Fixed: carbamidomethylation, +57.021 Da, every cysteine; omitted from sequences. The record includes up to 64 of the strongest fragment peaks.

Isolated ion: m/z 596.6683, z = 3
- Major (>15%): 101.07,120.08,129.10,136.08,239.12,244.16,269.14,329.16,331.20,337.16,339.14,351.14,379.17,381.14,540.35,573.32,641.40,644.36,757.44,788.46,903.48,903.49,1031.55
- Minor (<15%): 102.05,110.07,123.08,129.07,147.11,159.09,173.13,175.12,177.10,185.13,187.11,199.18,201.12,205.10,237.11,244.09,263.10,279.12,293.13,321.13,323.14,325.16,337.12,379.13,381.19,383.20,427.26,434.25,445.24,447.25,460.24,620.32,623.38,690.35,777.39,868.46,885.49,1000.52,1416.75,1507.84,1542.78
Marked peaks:
* 147.11 = y1+ +K
* 244.16 = y2+ +P
* 331.20 = y3+ +S
* 460.24 = y4+ +E
* 573.32 = y5+ +L
* 644.36 = y6+ +A
* 757.44 = y7+ +L
* 885.49 = y8+ +Q
* 1000.52 = y9+ +D
* 129.07 = b2+ +AG
* 427.26 = b5+ +GKI
* 540.35 = b6+ +L
* 641.40 = b7+ +T
* 788.46 = b8+ +F
* 903.49 = b9+ +D
* 1031.55 = b10+ +Q
* 129.10 = y1-H2O+
* 868.46 = y8-NH3+
* 434.25 = y8-H2O++
* 623.38 = b7-H2O+
* 101.07 = a2+
* 185.13 = internal-LA
* 244.09 = internal-DQ
* 263.10 = internal-FD
* 102.05 = imm(E)
* 120.08 = imm(F)
Rank 1: AGGKILTFDQLALESPK (very high, 99%)
Mods: none
Calculated monoisotopic mass: 1786.9829 Da
Error: +0.1 ppm
Matched intensity: 54%
Cleavages seen: 13 of 16
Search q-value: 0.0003
Precursor neutral mass: 1786.983 Da
Order not shown by the fragments: A1-G2, G3-I5

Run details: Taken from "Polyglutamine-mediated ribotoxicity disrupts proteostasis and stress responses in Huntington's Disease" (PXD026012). Species in the dataset: Homo sapiens and Mus musculus. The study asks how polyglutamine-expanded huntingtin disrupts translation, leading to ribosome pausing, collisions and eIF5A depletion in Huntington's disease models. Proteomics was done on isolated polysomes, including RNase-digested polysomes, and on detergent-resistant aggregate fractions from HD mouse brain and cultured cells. Sample details: method: HCD, Orbitrap MS/MS peak list (MaxQuant). Proteolysis was carried out with trypsin. The software merged each recognised isotope cluster into one peak at charge 1.